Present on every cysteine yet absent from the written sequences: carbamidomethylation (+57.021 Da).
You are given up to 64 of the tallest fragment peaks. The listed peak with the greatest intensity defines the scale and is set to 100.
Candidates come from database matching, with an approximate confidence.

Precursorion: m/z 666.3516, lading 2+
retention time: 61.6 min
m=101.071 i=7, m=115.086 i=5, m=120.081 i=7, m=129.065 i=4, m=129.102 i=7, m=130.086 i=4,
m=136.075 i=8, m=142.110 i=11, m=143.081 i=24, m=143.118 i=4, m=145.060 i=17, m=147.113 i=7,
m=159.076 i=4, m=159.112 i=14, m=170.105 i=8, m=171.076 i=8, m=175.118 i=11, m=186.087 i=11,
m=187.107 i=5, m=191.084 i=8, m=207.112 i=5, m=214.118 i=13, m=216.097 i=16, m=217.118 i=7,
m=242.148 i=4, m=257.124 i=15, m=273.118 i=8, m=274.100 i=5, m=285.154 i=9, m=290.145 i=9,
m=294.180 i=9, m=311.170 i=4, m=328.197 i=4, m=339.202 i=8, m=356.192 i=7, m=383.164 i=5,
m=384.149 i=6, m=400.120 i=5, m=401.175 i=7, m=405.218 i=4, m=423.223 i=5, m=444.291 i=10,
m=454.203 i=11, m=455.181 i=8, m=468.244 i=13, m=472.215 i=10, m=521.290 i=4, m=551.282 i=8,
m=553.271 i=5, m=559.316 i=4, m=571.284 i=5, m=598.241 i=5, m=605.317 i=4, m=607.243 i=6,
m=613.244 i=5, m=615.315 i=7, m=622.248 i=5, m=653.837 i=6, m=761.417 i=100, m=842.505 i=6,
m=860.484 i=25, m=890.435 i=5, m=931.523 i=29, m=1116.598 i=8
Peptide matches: {"SGAGQAVPLQEFK": 0.99}
Modified residues: none | Monoisotopic mass: 1330.6881 Da | Precursor error: +0.4 ppm | Matched intensity: 61% | Backbone bonds with an ion: 10 of 12 | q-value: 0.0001
Annotation:
761.417 y6
931.523 y8
860.484 y7
145.060 b2
216.097 b3
257.124 int(AGQ)
468.244 int(PLQE)
454.203 b6-H2O
186.087 int(GQ)
472.215 b6
294.180 y2
551.282 y4
1116.598 y10
273.118 b4
339.202 int(PLQ)
401.175 b5
356.192 int(GQAV)
147.113 y1
101.071 Q immonium
120.081 F immonium
129.102 y1-H2O
615.315 int(PLQEF)
384.149 b5-NH3
383.164 b5-H2O
571.284 b7
423.223 y3
553.271 b7-H2O
130.086 y1-NH3
129.065 int(GA)
521.290 y9-H2O^2+
242.148 int(LQ)

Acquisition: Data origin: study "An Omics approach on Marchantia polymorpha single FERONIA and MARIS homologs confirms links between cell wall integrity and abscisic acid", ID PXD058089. Sampled organism(s): Marchantia polymorpha. Recorded for this sample: run type: fraction series; material: thallus with rhizoids; pooled conditions: Tak-1, Tak-2, Mpfer-1, Mpmri-1; extract: strong cation exchange fractionation; fraction: SCX fraction 5. The protease used was trypsin. Acquired on Q Exactive Plus with HCD.